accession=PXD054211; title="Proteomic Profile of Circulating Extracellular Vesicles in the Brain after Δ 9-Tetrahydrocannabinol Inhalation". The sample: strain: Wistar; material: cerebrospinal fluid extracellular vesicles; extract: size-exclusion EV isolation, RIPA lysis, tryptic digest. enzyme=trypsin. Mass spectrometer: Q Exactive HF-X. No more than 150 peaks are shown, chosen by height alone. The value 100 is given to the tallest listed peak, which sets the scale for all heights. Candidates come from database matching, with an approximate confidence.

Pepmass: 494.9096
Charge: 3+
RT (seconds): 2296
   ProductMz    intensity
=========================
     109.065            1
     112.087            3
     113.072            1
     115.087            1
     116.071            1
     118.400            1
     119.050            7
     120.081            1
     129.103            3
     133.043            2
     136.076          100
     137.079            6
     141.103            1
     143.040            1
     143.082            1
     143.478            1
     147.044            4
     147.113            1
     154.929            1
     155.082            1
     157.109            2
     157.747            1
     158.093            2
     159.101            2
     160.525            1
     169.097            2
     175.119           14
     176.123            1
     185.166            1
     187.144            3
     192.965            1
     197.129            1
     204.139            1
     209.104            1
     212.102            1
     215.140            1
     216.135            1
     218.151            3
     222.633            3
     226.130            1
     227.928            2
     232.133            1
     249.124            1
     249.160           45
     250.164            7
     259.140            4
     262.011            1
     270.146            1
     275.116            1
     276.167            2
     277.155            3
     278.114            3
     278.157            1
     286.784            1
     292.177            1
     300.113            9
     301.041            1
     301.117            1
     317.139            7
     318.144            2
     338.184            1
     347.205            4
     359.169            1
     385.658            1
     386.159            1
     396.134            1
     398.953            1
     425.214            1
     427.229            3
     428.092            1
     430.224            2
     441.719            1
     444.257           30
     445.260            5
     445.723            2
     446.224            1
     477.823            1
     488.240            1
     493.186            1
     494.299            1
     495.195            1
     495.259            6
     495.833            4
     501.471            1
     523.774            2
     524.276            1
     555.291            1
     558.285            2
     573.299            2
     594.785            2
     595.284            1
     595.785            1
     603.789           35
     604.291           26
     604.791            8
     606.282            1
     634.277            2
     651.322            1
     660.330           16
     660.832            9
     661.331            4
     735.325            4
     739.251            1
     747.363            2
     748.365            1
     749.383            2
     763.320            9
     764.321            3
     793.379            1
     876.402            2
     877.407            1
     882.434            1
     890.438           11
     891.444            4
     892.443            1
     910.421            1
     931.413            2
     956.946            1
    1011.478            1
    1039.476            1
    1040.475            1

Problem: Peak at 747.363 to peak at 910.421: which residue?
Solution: The residue mass of tyrosine (Y) is 163.063, which matches the gap of 163.058.

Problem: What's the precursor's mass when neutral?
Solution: 1481.707 Da = 3 × (m/z − 1.00728).

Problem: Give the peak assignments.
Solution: 175.119 [y1] | 276.167 [y2] | 347.205 [y3] | 444.257 [y4] | 222.633 [y4++] | 573.299 [y5] | 793.379 [y7] | 890.438 [y8] | 445.723 [y8++] | 523.774 [y9++] | 603.789 [y10++] | 660.330 [y11++] | 277.155 [b2] | 747.363 [b6] | 910.421 [b7] | 1039.476 [b8] | 157.109 [y1-H2O] | 158.093 [y1-NH3] | 427.229 [y4-NH3] | 555.291 [y5-H2O] | 594.785 [y10-H2O++] | 651.322 [y11-H2O++] | 249.160 [a2] | 882.434 [a7] | 1011.478 [a8] | 141.103 [internal PA-CO] | 155.082 [internal PG] | 169.097 [internal PA] | 270.146 [internal PAT] | 317.139 [internal C[+57.0215]R] | 318.144 [internal PGY] | 430.224 [internal IC[+57.0215]R] | 112.087 [Imm-R-NH3] | 133.043 [Imm-C(cam)] | 136.076 [Imm-Y] | 137.079 [Imm-Y isotope] | 176.123 [y1 isotope] | 250.164 [a2 isotope] | 278.157 [b2 isotope] | 445.260 [y4 isotope] | 446.224 [y8++ isotope] | 524.276 [y9++ isotope] | 595.284 [y10-H2O++ isotope] | 595.785 [y10-H2O++ 2nd isotope] | 604.291 [y10++ isotope] | 604.791 [y10++ 2nd isotope] | 660.832 [y11++ isotope] | 661.331 [y11++ 2nd isotope] | 748.365 [b6 isotope] | 891.444 [y8 isotope] | 892.443 [y8 2nd isotope] | 1040.475 [b8 isotope]

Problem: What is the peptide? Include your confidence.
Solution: YIC[+57.0215]RPGYEPATR, 99%

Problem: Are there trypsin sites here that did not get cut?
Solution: Count: 0.

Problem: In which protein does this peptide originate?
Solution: C4b-binding protein alpha chain (C4bpa, Q63514), residues 294 to 305.

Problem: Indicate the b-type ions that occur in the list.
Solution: b2, b6, b7 and b8.

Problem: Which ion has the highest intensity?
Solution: The signal at m/z 136.076 is annotated Imm-Y: the immonium ion of tyrosine.